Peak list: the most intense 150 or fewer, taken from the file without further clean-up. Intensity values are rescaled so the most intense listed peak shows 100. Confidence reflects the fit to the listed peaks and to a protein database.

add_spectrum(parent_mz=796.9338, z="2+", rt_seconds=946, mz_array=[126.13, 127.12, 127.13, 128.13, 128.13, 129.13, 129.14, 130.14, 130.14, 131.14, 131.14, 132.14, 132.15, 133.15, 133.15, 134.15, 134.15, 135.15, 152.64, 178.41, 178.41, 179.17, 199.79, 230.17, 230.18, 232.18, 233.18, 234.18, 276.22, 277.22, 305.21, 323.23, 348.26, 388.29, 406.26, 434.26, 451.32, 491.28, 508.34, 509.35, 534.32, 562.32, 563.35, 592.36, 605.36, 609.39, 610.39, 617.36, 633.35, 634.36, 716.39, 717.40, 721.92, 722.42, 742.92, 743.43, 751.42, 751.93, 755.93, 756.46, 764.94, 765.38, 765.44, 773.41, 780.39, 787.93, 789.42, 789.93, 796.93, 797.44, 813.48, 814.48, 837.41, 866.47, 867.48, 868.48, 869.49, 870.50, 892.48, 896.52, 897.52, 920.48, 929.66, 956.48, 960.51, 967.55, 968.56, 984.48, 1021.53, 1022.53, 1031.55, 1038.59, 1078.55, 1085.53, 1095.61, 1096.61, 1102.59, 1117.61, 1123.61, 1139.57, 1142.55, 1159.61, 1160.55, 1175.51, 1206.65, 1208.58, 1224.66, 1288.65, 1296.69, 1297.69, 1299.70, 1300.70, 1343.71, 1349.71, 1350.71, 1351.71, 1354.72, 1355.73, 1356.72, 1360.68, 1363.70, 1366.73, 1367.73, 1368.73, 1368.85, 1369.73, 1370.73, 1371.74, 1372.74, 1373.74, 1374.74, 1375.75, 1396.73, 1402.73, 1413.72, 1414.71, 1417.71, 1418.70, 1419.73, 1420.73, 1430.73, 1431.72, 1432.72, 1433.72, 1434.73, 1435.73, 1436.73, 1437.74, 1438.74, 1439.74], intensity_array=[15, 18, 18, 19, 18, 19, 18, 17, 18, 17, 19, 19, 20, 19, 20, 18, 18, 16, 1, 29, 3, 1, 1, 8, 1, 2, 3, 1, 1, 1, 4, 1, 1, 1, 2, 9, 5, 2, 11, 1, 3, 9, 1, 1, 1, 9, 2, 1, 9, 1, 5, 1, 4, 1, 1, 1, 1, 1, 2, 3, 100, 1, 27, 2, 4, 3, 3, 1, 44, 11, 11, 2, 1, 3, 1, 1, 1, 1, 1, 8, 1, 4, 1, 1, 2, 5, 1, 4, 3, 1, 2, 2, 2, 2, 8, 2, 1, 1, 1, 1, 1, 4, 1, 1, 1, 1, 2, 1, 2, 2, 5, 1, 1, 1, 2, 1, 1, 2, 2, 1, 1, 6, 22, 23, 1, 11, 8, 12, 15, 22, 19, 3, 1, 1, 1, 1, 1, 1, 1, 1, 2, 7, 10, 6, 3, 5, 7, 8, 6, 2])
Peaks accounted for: 451.32 (y1 +K[TMTpro]) | 508.34 (y2 +G) | 609.39 (y3 +T) | 756.46 (y4 +F) | 813.48 (y5 +G) | 960.51 (y6 +M[Oxidation]) | 1031.55 (y7 +A) | 1102.59 (y8 +A) | 1159.61 (y9 +G) | 434.26 (b1 +[TMTpro]-E) | 491.28 (b2 +G) | 562.32 (b3 +A) | 633.35 (b4 +A) | 780.39 (b5 +M[Oxidation]) | 837.41 (b6 +G) | 984.48 (b7 +F) | 1085.53 (b8 +T) | 1142.55 (b9 +G) | 592.36 (y3-NH3) | 896.52 (y6-CH4SO) | 967.55 (y7-CH4SO) | 1038.59 (y8-CH4SO) | 1095.61 (y9-CH4SO) | 716.39 (b5-CH4SO) | 773.41 (b6-CH4SO) | 920.48 (b7-CH4SO) | 1021.53 (b8-CH4SO) | 1078.55 (b9-CH4SO) | 406.26 (a1) | 534.32 (a3) | 605.36 (a4) | 956.48 (a7) | 764.94 (precursor-CH4SO++) | 787.93 (precursor-H2O++) | 796.93 (precursor++) | 305.21 (tag ion) | 126.13 (tag reporter) | 127.12 (tag reporter) | 127.13 (tag reporter) | 128.13 (tag reporter) | 128.13 (tag reporter) | 129.13 (tag reporter) | 129.14 (tag reporter) | 130.14 (tag reporter) | 130.14 (tag reporter) | 131.14 (tag reporter) | 131.14 (tag reporter) | 132.14 (tag reporter) | 132.15 (tag reporter) | 133.15 (tag reporter) | 133.15 (tag reporter) | 134.15 (tag reporter) | 134.15 (tag reporter) | 135.15 (tag reporter) | 509.35 (y2 M+1) | 610.39 (y3 M+1) | 634.36 (b4 M+1) | 717.40 (b5-CH4SO M+1) | 765.44 (precursor-CH4SO++ M+1) | 797.44 (precursor++ M+1) | 814.48 (y5 M+1) | 897.52 (y6-CH4SO M+1) | 968.56 (y7-CH4SO M+1) | 1022.53 (b8-CH4SO M+1) | 1096.61 (y9-CH4SO M+1)
Assignment: [TMTpro]-EGAAM[Oxidation]GFTGK[TMTpro]
ID confidence: confident, 99%
Modifications: a TMTpro tag on the N-terminus, oxidation on M5 and a TMTpro tag on K10 | Chemical formula: C57[13C]14H115N13[15N]4O21S | Calculated mass: 1591.8525 Da | Error: +0.3 ppm | Matched intensity: 68% | Cleavages seen: 9 of 9 | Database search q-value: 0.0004 | Source protein: Citramalyl-CoA lyase, mitochondrial (CLYBL, Q8N0X4) | Neutral mass: 1591.853 Da

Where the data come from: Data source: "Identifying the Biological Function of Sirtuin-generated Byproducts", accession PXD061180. Sample species: Homo sapiens. For digestion, trypsin was used. The fragmentation method was HCD, and the measurements were made on Orbitrap Fusion Lumos.